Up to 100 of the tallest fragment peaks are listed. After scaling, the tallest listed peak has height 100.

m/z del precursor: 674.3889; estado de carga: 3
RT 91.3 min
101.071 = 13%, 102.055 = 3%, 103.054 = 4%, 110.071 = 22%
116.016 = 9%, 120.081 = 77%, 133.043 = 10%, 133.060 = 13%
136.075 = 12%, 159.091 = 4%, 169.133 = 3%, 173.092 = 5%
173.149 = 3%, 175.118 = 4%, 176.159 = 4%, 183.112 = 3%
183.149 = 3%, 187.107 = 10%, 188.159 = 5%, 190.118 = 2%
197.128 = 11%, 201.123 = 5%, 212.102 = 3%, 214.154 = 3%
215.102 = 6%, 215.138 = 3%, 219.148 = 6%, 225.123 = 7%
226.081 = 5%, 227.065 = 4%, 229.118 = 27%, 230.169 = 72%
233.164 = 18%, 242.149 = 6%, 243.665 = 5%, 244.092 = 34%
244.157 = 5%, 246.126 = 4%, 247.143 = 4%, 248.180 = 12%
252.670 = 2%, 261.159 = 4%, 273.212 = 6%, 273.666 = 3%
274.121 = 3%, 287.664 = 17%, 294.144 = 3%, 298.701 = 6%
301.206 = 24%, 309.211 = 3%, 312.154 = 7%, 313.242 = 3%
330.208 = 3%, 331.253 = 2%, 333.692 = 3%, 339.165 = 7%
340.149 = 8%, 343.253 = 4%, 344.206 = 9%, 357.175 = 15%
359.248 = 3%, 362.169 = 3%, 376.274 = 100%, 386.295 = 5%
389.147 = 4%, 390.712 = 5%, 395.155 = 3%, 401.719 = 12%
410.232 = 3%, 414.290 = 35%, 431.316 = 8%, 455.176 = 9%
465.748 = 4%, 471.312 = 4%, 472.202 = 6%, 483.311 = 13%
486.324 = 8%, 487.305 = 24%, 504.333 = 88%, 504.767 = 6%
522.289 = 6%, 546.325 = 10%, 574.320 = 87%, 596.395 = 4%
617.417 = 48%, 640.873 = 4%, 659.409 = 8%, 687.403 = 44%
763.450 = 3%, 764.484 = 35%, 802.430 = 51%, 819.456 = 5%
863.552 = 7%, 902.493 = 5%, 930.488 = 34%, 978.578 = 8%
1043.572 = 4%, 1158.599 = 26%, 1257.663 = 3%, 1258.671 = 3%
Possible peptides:
1. (tmt)-ALC(cam)IDQLDVFLQK(tmt) (prob. 99%)
Modifications: a TMT 6/10/11-plex tag on the N-terminus, carbamidomethylation on C3 and a TMT 6/10/11-plex tag on K13
Molecular formula: C86[13C]8H155N19[15N]2O25S
Theoretical neutral mass: 2020.1433 Da
Mass error: +0.8 ppm
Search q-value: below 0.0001
Protein match: RNA-binding protein 26 (Rbm26, Q6NZN0)
Residues: 51-63
Species: Mus musculus
Residues the ladder does not order: none
Fragment matches: [(376.274, "y1"), (504.333, "y2"), (252.670, "y2^2"), (617.417, "y3"), (309.211, "y3^2"), (764.484, "y4"), (863.552, "y5"), (978.578, "y6"), (301.206, "b1"), (414.290, "b2"), (574.320, "b3"), (687.403, "b4"), (802.430, "b5"), (930.488, "b6"), (1043.572, "b7"), (1158.599, "b8"), (1257.663, "b9"), (359.248, "y1-NH3"), (486.324, "y2-H2O"), (487.305, "y2-NH3"), (244.157, "y2-NH3^2"), (273.212, "a1"), (386.295, "a2"), (546.325, "a3"), (659.409, "a4"), (902.493, "a6"), (187.107, "int(DV-CO)"), (201.123, "int(ID-CO)"), (214.154, "int(QL-CO)"), (215.102, "int(DV)"), (219.148, "int(VF-CO)"), (229.118, "int(ID)"), (233.164, "int(FL-CO)"), (242.149, "int(QL)"), (244.092, "int(DQ)"), (246.126, "int(LC(cam)-CO)"), (247.143, "int(VF)"), (261.159, "int(FL)"), (274.121, "int(LC(cam))"), (357.175, "int(IDQ)"), (362.169, "int(DVF)"), (389.147, "int(C(cam)ID)"), (472.202, "int(DQLD)"), (101.071, "imm(Q)"), (120.081, "imm(F)"), (133.043, "imm(C(cam))"), (230.169, "intact tag"), (1258.671, "b9 isotope")]

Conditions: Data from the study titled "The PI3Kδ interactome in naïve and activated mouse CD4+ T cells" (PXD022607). The sample material stems from Mus musculus. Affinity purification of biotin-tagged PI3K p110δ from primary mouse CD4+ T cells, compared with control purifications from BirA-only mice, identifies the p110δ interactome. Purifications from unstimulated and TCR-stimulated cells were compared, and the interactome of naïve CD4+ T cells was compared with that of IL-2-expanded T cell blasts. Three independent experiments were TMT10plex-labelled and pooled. Experimental condition: material: CD4+ T cell blasts; extract: streptavidin affinity purification; mixed: p110δ-AviTag vs control pull-down, unstimulated vs TCR-stimulated. Protease for the digest: trypsin. Tandem mass spectra were obtained on Q Exactive Plus by means of HCD fragmentation.